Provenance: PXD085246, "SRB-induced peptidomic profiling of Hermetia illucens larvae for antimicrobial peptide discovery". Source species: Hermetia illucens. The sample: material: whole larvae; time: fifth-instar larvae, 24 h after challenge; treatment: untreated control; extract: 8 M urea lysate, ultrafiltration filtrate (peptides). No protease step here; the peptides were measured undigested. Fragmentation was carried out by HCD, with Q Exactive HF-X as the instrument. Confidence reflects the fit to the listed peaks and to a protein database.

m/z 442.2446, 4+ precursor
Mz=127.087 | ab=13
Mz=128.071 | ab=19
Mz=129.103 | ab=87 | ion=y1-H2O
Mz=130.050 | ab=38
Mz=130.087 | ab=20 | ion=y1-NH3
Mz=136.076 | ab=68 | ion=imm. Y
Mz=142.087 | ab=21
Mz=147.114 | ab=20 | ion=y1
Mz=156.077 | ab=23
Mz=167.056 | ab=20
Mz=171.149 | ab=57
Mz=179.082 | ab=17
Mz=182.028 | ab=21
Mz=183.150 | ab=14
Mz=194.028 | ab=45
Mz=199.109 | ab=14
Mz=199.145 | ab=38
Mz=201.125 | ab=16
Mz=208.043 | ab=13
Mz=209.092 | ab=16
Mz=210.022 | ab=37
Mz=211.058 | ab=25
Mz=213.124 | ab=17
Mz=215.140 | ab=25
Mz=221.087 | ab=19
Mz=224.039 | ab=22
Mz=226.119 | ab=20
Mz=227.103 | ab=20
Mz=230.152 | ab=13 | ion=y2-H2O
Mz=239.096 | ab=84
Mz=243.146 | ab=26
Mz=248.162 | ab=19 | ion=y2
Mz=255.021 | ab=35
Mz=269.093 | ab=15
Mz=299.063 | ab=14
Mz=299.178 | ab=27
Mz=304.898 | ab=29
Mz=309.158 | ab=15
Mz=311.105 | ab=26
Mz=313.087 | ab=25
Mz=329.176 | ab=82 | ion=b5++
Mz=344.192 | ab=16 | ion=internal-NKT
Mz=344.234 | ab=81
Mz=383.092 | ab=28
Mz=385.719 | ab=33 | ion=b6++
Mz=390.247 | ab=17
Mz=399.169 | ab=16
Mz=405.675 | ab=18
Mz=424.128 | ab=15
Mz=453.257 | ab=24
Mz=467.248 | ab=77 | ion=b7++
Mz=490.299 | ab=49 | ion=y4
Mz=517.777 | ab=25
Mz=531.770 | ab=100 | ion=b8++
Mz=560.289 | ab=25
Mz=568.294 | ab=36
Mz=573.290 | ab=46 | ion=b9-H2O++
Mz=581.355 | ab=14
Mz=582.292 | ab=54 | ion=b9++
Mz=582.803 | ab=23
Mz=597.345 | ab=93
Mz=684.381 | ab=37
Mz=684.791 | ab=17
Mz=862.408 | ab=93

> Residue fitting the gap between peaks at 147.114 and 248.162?
A difference of 101.048 is observed; it matches threonine (T), residue mass 101.048.

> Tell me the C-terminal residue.
K = lysine.

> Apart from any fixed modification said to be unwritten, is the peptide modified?
No, nothing to report.

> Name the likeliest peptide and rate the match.
QRRTDLYETINKTK
P(correct): 99%

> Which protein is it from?
omega-amidase (HERILL_LOCUS7309, A0A7R8UPA0), residues 266 to 279.

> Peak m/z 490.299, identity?
m/z 490.299 is y4: the last 4 residues (NKTK), charge 1+.

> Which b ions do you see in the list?
b5, b6, b7, b8 and b9.

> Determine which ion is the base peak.
The peak at m/z 531.770 is b8++: the first 8 residues (QRRTDLYE), charge 2+.